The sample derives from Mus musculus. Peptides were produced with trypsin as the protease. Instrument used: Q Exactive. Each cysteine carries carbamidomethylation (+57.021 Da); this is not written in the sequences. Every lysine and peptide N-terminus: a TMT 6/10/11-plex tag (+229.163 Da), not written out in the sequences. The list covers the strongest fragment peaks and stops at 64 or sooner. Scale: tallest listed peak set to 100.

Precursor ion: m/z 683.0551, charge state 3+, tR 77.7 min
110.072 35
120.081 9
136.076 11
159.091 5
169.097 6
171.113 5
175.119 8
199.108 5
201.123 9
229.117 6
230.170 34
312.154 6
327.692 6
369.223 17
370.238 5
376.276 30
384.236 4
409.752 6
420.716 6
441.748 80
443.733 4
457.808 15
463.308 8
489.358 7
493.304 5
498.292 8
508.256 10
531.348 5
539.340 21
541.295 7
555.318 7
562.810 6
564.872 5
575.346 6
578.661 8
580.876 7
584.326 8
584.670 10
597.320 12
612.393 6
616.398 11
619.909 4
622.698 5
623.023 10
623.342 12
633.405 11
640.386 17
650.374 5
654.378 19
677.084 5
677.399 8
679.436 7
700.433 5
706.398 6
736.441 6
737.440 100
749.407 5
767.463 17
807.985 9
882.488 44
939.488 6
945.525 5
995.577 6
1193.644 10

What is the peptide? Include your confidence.
HSSLIDIESVPTYK (prob. 99%)

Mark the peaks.
110.072: immonium H, 136.076: immonium Y, 171.113: int PT-CO, 199.108: int PT, 201.123: int SL, 229.117: int ID, 230.170: tag ion, 327.692: b4++, 369.223: y4++, 376.276: y1, 384.236: b5++, 409.752: y5-H2O++, 441.748: b6++, 498.292: b7++, 539.340: y2, 541.295: b3, 562.810: b8++, 597.320: b9-H2O++, 640.386: y3, 654.378: b4, 737.440: y4, 767.463: b5, 882.488: b6, 995.577: b7, 1193.644: b9-H2O

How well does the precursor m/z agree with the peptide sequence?
Theoretical m/z = 683.0540, thus error = +1.5 ppm.